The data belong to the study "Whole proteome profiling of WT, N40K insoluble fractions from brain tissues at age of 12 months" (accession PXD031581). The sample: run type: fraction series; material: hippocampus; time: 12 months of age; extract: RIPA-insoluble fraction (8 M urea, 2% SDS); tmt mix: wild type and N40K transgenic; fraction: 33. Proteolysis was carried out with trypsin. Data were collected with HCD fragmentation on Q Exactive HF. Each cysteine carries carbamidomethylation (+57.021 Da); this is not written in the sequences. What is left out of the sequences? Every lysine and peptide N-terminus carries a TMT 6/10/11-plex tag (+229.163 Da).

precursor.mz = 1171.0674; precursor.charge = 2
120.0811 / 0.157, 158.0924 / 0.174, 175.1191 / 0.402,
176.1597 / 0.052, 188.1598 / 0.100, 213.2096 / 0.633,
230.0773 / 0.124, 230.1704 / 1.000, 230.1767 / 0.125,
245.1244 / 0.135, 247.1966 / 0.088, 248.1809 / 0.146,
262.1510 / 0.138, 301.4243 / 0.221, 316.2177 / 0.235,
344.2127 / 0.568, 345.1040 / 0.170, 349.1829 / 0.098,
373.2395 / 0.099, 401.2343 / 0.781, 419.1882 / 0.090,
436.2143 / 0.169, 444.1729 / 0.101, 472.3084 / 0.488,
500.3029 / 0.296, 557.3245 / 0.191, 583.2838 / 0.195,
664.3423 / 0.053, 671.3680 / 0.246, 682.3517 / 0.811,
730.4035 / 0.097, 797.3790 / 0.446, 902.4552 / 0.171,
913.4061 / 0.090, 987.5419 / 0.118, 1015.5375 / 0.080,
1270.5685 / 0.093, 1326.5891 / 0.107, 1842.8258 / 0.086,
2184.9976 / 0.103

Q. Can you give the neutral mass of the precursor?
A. First m/z − 1.00728, then × 2: 2340.120 Da.

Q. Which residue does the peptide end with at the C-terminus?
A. Arginine (R)

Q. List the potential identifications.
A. NGVGNSSGLGGSVNDDVFSSSR - almost certain, 99%

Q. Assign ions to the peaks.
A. imm(F) at 120.0811, y1-NH3 at 158.0924, y1 at 175.1191, int. ND at 230.0773, intact tag at 230.1704, y2-NH3 at 245.1244, y2 at 262.1510, a1 at 316.2177, b1 at 344.2127, int. NDD at 345.1040, y3 at 349.1829, a2 at 373.2395, b2 at 401.2343, y4-NH3 at 419.1882, y4 at 436.2143, int. VNDD at 444.1729, a3 at 472.3084, b3 at 500.3029, b4 at 557.3245, y5 at 583.2838, y6-H2O at 664.3423, b5 at 671.3680, y6 at 682.3517, y7 at 797.3790, b8 at 902.4552, a9 at 987.5419, b9 at 1015.5375, y13 at 1326.5891